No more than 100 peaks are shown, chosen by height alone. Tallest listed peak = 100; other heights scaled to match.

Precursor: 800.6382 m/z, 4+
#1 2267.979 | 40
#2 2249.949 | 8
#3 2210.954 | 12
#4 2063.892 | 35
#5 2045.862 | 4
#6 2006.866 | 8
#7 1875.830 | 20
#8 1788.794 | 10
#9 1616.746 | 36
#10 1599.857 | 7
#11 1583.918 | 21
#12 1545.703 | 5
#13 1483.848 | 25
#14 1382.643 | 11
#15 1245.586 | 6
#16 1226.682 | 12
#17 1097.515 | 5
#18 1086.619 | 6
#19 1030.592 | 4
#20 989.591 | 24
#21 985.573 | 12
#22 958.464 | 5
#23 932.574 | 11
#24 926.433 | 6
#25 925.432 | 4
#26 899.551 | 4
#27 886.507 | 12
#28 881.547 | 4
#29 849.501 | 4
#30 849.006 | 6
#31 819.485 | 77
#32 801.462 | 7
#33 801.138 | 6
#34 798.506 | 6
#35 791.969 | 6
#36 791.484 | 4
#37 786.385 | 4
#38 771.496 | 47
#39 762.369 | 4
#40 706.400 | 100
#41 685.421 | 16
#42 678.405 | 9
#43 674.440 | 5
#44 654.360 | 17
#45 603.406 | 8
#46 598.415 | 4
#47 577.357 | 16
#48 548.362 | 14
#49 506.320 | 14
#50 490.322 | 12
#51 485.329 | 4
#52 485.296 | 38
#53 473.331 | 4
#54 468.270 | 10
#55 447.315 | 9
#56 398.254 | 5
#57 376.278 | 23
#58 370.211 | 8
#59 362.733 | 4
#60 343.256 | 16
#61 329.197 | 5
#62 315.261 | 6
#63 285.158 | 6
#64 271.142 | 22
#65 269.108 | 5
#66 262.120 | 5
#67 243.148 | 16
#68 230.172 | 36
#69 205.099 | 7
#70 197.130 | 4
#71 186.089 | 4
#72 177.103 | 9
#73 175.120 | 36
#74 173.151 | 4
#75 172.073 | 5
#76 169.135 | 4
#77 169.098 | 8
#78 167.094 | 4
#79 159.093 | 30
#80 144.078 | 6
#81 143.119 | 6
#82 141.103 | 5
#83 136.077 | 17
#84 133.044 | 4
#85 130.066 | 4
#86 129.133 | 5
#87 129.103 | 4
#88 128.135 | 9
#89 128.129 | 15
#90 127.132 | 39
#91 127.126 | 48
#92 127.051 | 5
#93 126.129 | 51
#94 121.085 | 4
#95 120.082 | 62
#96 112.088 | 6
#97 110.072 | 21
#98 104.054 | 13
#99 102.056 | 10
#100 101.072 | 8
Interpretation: (tmt)-IYAELIGFGMSGDAYHMTAPNMDGPRR (confidence 99%)
Modified residues: a TMT 6/10/11-plex tag on the N-terminus
Formula: C137[13C]4H216N37[15N]O41S3
Mass error: -0.5 ppm
Bond coverage: 17 of 26
Protein match: 3-oxoacyl-[acyl-carrier-protein] synthase 2 (fabF, Q0K8M3)
Organism: Cupriavidus necator
Neutral mass: 3198.524 Da
Order not fixed by the main ion series: G12-D13, M17-D23, G24-R26
Identified fragments: 706.400 = b4, 819.485 = b5, 120.082 = imm(F), 126.129 = tag reporter, 127.126 = tag reporter, 2267.979 = y21, 127.132 = tag reporter, 485.296 = y4, 1616.746 = y14, 175.120 = y1, 230.172 = intact tag, 2063.892 = y19, 989.591 = b7, 110.072 = imm(H), 1875.830 = y17, 136.077 = imm(Y), 577.357 = b3, 343.256 = b1, 128.129 = tag reporter, 506.320 = b2, 104.054 = imm(M), 2210.954 = y20, 932.574 = b6, 1382.643 = y12, 468.270 = y4-17, 1788.794 = y16, 102.056 = imm(E), 128.135 = tag reporter, 678.405 = a4, 177.103 = internal GF-28, 169.098 = internal AP, 2006.866 = y18, 205.099 = internal GF, 315.261 = a1, 112.088 = imm(R-17), 1245.586 = y11, 1097.515 = y10-17, 1545.703 = y13, 262.120 = internal GFG, 141.103 = internal AP-28, 129.133 = tag reporter, 269.108 = internal HM, 121.085 = imm(F) iso1, 791.484 = a5, 925.432 = y8-17

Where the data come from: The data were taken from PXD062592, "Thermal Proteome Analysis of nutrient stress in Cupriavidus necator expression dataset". The material is from Cupriavidus necator H16. The study examines how Cupriavidus necator H16 responds to nitrogen limitation, which induces PHA bioplastic production. Cells were grown 48 h in minimal gluconate medium with full or limited ammonium. They were compared by expression proteomics and by TMT-labelled thermal proteome profiling of intact cells across a heat gradient. The sample: strain: H16; material: cells. Protease for the digest: trypsin. Instrument of acquisition: Q Exactive. Note that fragments of known charge are reported as if singly charged.